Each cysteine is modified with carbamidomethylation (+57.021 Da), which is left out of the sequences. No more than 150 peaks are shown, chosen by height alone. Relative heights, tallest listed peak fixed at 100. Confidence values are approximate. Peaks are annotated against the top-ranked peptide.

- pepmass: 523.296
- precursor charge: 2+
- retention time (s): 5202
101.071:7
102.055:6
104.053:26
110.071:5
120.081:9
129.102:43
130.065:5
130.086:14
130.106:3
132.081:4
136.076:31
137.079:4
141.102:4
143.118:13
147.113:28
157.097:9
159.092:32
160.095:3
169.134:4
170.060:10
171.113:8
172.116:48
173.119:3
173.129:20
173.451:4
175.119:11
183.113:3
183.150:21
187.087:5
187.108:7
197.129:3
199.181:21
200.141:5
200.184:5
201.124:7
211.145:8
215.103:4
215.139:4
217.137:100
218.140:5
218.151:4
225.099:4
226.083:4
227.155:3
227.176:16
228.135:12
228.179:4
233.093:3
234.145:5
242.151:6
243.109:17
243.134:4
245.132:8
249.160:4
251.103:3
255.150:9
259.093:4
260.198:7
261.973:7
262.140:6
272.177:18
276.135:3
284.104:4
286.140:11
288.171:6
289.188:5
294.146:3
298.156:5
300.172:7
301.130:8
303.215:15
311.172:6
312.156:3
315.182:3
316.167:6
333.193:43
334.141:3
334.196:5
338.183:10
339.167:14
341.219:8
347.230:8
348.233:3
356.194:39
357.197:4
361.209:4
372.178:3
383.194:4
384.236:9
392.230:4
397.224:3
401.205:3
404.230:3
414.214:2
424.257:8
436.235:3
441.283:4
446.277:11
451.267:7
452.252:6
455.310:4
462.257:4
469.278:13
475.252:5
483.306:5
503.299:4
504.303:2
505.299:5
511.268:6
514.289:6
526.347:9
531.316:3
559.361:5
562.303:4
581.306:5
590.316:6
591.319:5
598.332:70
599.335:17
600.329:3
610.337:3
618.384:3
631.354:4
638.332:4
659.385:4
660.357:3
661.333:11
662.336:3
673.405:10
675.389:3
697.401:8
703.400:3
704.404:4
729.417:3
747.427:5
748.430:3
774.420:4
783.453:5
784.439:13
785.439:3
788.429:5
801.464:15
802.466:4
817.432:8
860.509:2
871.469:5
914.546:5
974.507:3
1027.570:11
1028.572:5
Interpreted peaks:
Imm-Q: 101.07
Imm-M: 104.05
y1-H2O: 129.10
y1-NH3: 130.09
y1-H2O iso1: 130.11
y1: 147.11
Imm-W: 159.09
Imm-W iso1: 160.10
a2: 217.14
a2 iso1: 218.14
b2: 245.13
y2-H2O: 315.18
y2-NH3: 316.17
y2: 333.19
y2 iso1: 334.20
internal-NLI: 341.22
internal-IQN: 356.19
internal-IQN iso1: 357.20
y3: 446.28
internal-IQNL: 469.28
precursor-H2O^2+: 514.29
y4: 559.36
y5: 673.41
y6-NH3: 784.44
y6-NH3 iso1: 785.44
y6: 801.46
y6 iso1: 802.47
y7: 914.55
Match: MIQNLIWK [firm]
Mods: none
Monoisotopic mass: 1044.5790 Da
Share of listed intensity explained: 35%
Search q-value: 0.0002
From protein: Uncharacterized protein (HMPREF0397_0777, D5RC42)
Stretches of unproven order: none
Another precursor seems to contribute: WIEISALSK [z=2] - y2 234.15, b2 300.17, y3 347.23, y5 505.30, y6 618.38, y7 747.43, y8 860.51

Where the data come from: Origin (species): Fusobacterium nucleatum subsp. nucleatum ATCC 23726. Proteolytic enzyme: trypsin. Recorded with HCD fragmentation (instrument: Orbitrap Fusion).